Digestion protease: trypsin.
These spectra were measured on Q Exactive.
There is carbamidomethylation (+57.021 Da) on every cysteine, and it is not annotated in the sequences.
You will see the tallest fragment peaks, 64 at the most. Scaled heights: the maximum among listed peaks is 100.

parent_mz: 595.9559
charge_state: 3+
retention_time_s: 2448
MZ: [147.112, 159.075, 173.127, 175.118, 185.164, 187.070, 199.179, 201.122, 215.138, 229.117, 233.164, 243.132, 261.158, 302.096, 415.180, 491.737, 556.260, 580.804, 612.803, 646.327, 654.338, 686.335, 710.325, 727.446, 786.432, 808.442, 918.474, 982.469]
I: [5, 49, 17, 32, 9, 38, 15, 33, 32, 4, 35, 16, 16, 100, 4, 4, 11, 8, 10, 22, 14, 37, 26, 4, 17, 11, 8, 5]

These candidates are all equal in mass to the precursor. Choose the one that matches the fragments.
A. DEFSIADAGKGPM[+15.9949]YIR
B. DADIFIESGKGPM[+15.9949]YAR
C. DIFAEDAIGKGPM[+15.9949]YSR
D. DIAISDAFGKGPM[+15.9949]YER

Which one? B, DADIFIESGKGPM[+15.9949]YAR. For the b and y ions, the match counts are 2 for A, 9 for B, 2 for C and 3 for D.

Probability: 0.98
Explained peaks: 175.118 (y1); 710.325 (y6); 982.469 (y9); 491.737 (y9++); 612.803 (y11++); 686.335 (y12++); 187.070 (b2); 302.096 (b3); 415.180 (b4); 646.327 (y6-CH4SO); 918.474 (y9-CH4SO); 580.804 (y11-CH4SO++); 654.338 (y12-CH4SO++); 159.075 (a2); 201.122 (DI-CO internal); 215.138 (IE-CO internal); 229.117 (DI internal); 233.164 (IF-CO internal); 243.132 (IE internal); 261.158 (IF internal)